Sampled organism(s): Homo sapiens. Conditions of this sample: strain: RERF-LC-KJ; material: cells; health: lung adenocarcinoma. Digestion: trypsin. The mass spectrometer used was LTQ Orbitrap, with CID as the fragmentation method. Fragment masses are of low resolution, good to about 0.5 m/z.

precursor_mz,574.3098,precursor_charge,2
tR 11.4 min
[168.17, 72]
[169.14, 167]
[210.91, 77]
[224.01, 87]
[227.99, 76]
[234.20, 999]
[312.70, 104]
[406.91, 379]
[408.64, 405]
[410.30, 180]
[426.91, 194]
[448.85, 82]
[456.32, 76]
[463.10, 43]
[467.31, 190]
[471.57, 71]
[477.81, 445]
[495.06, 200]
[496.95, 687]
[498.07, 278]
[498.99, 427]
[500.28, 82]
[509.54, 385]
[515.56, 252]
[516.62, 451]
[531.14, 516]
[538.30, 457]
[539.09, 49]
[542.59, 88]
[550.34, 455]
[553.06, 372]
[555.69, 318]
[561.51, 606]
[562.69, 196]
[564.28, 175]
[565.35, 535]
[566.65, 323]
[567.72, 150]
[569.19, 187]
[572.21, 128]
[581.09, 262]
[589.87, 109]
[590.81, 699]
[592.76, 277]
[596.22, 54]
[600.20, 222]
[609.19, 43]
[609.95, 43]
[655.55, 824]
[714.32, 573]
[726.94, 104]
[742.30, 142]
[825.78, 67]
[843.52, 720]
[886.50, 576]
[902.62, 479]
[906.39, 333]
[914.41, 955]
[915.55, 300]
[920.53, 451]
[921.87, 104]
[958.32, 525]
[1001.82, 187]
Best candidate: ARPTGTASTASK
Confidence: very high
Matched intensity: 27%
Organism: Homo sapiens
Precursor neutral mass: 1146.605 Da
Order taken from the database: A1-R2, P3-T6, S11-K12
Fragment matches: y(2) 234.20; y(6) 564.28; parent-H2O^2 565.35; b(7) 655.55; b(8) 742.30; b(9) 843.52; b(10) 914.41; b(10) 13C 915.55; y(10) 920.53